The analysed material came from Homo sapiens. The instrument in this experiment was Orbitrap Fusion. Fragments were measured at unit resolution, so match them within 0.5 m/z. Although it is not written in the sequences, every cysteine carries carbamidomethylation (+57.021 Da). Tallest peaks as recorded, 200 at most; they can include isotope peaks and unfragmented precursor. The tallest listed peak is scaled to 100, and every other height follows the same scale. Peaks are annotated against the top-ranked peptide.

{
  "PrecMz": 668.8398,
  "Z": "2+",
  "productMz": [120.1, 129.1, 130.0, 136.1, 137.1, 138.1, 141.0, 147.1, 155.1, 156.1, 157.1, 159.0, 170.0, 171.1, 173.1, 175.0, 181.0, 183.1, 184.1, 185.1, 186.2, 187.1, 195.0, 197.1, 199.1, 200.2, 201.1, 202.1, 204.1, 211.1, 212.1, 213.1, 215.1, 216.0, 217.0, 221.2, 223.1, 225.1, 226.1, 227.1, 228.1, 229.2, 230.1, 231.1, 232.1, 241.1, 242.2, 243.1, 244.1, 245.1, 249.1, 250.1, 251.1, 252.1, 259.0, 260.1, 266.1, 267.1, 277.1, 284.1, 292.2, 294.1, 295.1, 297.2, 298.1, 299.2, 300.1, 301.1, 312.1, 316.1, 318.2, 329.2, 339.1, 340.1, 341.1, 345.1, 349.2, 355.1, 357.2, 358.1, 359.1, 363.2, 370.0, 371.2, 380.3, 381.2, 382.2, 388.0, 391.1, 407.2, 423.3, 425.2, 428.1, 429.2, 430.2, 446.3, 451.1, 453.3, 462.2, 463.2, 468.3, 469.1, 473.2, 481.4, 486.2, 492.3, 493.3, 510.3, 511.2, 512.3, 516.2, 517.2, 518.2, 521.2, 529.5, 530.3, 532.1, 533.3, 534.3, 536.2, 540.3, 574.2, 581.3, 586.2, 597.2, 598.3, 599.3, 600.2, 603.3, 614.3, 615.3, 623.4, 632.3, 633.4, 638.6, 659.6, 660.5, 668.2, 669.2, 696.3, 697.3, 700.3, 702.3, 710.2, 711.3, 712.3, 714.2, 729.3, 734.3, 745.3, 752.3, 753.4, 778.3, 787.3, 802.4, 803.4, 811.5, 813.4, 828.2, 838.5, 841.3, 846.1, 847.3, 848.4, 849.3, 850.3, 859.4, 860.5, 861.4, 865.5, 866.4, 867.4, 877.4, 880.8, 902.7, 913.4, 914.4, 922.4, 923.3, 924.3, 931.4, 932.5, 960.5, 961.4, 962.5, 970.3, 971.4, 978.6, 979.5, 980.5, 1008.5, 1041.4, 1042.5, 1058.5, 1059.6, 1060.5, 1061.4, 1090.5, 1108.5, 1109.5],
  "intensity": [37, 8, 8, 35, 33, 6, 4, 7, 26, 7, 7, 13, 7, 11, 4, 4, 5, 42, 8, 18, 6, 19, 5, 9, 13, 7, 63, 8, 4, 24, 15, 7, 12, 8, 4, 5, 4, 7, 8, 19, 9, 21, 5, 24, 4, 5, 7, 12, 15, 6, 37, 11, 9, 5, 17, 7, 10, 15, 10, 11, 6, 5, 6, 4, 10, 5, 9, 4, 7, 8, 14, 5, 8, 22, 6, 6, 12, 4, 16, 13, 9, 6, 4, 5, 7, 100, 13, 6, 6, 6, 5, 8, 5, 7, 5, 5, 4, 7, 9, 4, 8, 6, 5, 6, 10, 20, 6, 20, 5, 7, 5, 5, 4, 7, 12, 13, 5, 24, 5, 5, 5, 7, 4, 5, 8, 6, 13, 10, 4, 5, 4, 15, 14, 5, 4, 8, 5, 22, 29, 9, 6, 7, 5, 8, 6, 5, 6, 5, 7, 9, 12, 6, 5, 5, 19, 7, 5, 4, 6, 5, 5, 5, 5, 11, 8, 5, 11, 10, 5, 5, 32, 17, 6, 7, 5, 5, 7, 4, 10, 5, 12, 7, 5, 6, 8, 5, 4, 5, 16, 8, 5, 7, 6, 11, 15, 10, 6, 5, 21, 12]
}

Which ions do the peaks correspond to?
155.1 y1, 284.1 y2, 381.2 y3, 510.3 y4, 623.4 y5, 752.3 y6, 866.4 y7, 979.5 y8, 1108.5 y9, 229.2 b2, 358.1 b3, 714.2 b6, 266.1 y2-H2O, 267.1 y2-NH3, 363.2 y3-H2O, 492.3 y4-H2O, 848.4 y7-H2O, 961.4 y8-H2O, 962.5 y8-NH3, 1090.5 y9-H2O, 211.1 b2-H2O, 340.1 b3-H2O, 453.3 b4-H2O, 696.3 b6-H2O, 201.1 a2, 382.2 y3 isotope, 493.3 y4-H2O isotope, 511.2 y4 isotope, 753.4 y6 isotope, 867.4 y7 isotope, 980.5 y8 isotope, 1109.5 y9 isotope

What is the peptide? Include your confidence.
EVELNELEPEK[Label:13C(6)15N(2)] [secure]